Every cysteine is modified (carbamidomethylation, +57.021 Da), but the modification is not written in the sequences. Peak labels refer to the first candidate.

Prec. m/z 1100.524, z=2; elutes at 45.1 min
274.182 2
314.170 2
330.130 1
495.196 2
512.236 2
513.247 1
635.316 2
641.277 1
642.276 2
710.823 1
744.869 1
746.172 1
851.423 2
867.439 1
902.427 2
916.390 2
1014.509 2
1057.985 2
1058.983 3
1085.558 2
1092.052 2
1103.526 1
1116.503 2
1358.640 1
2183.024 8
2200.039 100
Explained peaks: 2200.04 is prec, 1014.51 is y8, 1085.56 is y9, 916.39 is b9, 512.24 is b5, 274.18 is y2, 641.28 is b6, 744.87 is y13^2, 867.44 is y7
Peptide candidates: {"[Gln->pyro-Glu]-QSALEEAGFQAAFVQDNHVR": "good"}
Elemental formula: C96H142N28O32
Bonds covered: 8 of 19
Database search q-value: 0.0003
Precursor neutral mass: 2199.033 Da

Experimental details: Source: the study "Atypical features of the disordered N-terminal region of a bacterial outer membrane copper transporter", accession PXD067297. Taxon: Caulobacter vibrioides NA1000. The sample: strain: NA1000; medium: PYE. Digestion enzyme: trypsin. Measured on timsTOF Pro.